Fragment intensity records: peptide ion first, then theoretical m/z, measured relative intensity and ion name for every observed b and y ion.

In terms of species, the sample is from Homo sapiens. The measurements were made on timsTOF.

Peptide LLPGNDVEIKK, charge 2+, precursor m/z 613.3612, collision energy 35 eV
388.292(54) [y3]
616.403(100) [y5]
731.430(9) [y6]
902.494(46) [y8]
999.547(18) [y9]
1112.631(72) [y10]

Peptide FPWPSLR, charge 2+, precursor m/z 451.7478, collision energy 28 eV
375.235(35) [y3]
431.208(22) [b3]
472.288(100) [y4]
615.293(24) [b5]
658.367(9) [y5]
755.420(49) [y6]

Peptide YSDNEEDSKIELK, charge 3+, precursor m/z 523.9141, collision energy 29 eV
359.229(100) [y6++]
389.239(39) [y3]
502.324(22) [y4]
602.806(81) [y10++]
630.419(55) [y5]
660.320(75) [y11++]
703.836(26) [y12++]
717.451(29) [y6]
832.477(33) [y7]
961.520(15) [y8]
1068.412(21) [b9]
1090.563(30) [y9]

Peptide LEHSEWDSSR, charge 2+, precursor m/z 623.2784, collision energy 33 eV
349.183(90) [y3]
380.193(28) [b3]
464.210(100) [y4]
596.267(43) [b5]
779.332(46) [y6]
866.364(52) [y7]
897.374(41) [b7]

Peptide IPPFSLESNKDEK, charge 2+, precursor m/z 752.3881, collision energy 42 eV
276.155(85) [y2]
308.197(48) [b3]
391.182(7) [y3]
455.265(39) [b4]
542.297(27) [b5]
633.320(20) [y5]
720.352(30) [y6]
849.395(100) [y7]
962.479(18) [y8]
1049.511(48) [y9]
1196.579(71) [y10]
1228.621(36) [b11]
1293.632(47) [y11]

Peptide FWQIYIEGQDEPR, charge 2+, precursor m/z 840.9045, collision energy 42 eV
272.172(100) [y2]
334.155(41) [b2]
401.214(25) [y3]
462.214(81) [b3]
516.241(31) [y4]
575.298(19) [b4]
644.300(45) [y5]
701.321(99) [y6]
830.364(51) [y7]
943.448(19) [y8]
1106.511(40) [y9]
1219.595(26) [y10]
1347.654(5) [y11]

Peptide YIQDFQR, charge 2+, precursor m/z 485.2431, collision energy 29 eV
405.213(25) [b3]
450.246(26) [y3]
565.273(38) [y4]
693.331(100) [y5]
806.416(24) [y6]

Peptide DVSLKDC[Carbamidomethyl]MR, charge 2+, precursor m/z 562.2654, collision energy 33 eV
302.135(100) [b3]
466.190(90) [y3]
581.217(70) [y4]
658.341(29) [b6]
709.312(56) [y5]
822.396(84) [y6]
909.428(69) [y7]

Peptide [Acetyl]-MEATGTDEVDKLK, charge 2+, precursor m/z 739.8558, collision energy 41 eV
260.197(33) [y2]
303.101(42) [b2]
374.138(15) [b3]
388.292(22) [y3]
475.186(14) [b4]
503.319(46) [y4]
602.387(31) [y5]
731.430(52) [y6]
846.457(58) [y7]
947.504(18) [y8]
976.393(23) [b9]
1004.526(26) [y9]
1105.573(100) [y10]
1176.611(35) [y11]
1305.653(25) [y12]